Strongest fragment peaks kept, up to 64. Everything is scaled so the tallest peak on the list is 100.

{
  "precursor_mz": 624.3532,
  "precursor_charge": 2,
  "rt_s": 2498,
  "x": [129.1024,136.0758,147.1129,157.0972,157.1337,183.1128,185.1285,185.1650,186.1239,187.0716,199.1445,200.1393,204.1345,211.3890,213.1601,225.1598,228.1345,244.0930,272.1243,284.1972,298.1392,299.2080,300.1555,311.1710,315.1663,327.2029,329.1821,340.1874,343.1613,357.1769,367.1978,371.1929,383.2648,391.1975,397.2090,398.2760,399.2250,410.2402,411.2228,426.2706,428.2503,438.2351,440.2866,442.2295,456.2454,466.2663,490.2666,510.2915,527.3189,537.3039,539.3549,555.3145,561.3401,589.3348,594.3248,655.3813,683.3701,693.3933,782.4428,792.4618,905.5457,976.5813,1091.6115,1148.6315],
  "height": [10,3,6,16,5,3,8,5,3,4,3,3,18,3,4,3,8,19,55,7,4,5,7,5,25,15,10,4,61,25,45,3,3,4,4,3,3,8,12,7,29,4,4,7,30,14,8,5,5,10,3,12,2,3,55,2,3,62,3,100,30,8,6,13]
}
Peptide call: VGDAIVVGAVYGK
ID confidence: high
Other contenders: none close
Modifications: none; Precursor error: -0.2 ppm; Intensity explained: 87%; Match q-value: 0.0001; Source protein: Translation initiation factor IF-2 (infB, P72689); Observed mass: 1246.692 Da
Fragment annotation: 792.4618: y8, 693.3933: y7, 343.1613: b4, 272.1243: b3, 594.3248: y6, 367.1978: y3, 905.5457: y9, 456.2454: b5, 428.2503: a5, 315.1663: a4, 357.1769: int GDAI, 244.0930: int GDA, 204.1345: y2, 157.0972: b2, 327.2029: int VVGA, 466.2663: y4, 1148.6315: y12, 555.3145: b6, 537.3039: y5, 129.1024: a2, 976.5813: y10, 185.1285: int AI, 228.1345: int VGA, 284.1972: int AIV, 300.1555: int DAI, 1091.6115: y11, 147.1129: y1, 527.3189: a6, 185.1650: int IV-28, 157.1337: int AI-28, 391.1975: int GAVY, 187.0716: int DA, 213.1601: int IV, 438.2351: b5-18, 186.1239: y2-18, 399.2250: int DAIV, 383.2648: int AIVV, 136.0758: imm Y, 199.1445: int VV, 782.4428: b9

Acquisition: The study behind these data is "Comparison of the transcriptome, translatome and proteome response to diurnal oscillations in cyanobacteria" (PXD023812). The sample material stems from Synechocystis sp. PCC 6803 substr. GT-I. Recorded for this sample: strain: PCC 6803 substrain GT-I; material: cells; medium: BG-11; setting: turbidostat photobioreactor, artificial day-night light regime, 7% CO2. The digesting enzyme was trypsin. The measurements used Q Exactive HF as the mass spectrometer and HCD for fragmentation.